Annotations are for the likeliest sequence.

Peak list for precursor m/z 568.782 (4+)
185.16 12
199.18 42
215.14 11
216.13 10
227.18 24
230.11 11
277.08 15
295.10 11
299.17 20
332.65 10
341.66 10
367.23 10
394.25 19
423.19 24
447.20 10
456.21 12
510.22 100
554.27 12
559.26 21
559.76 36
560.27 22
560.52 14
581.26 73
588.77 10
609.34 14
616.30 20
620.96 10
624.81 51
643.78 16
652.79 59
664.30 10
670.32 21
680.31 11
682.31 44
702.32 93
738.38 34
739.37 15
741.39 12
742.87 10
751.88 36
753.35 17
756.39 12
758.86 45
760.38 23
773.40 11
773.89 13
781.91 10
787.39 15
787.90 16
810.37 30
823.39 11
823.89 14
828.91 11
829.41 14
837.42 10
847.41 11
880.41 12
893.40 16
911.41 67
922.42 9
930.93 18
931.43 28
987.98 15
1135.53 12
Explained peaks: y2+ +EM(+15.99) = 295.10, y3+ +K = 423.19, y4+ +S = 510.22, y5+ +A = 581.26, y6+ +T = 682.31, y6++ = 341.66, y7+ +A = 753.35, y8+ +G = 810.37, y9+ +T = 911.41, y9++ = 456.21, y12++ +E(+37.95)II = 652.79, y13++ +V = 702.32, y14++ +L = 758.86, y15++ +E = 823.39, y16++ +N = 880.41, y17++ +T = 930.93, b3+ +QAV = 299.17, b7+ = 756.39, b10+ +LVE(+37.95) = 1135.53, y2-H2O+ = 277.08, y6-H2O+ = 664.30, y6-H2O++ = 332.65, y9-CH4SO+ = 847.41, y9-H2O+ = 893.40, y9-H2O++ = 447.20, y12-H2O++ = 643.78, y13-CH4SO++ = 670.32, y17-NH3++ = 922.42, b4-H2O+ = 394.25, b6-H2O+ = 609.34, b7-H2O+ = 738.38, int(II-CO) = 199.18, int(IT) = 215.14, int(SK) = 216.13, int(II) = 227.18, int(TGA) = 230.11, y15++ M+1 = 823.89, y17++ M+1 = 931.43
Top hit: QAVITNELVEIITGATASKEM(+15.99) with a calcium ion in place of two protons (+37.947 Da); the site is not settled [high]
Protein match: ATP synthase subunit gamma (CTHT_0057740, G0SCM3); Protein positions: 278-298; Observed mass: 2271.099 Da

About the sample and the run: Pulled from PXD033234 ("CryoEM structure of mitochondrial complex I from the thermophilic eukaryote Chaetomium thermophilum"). Derived from Thermochaetoides thermophila. Recorded for this sample: material: purified mitochondrial complex I. The proteins were cleaved with trypsin. MS/MS on Orbitrap Fusion Lumos, fragmentation by HCD.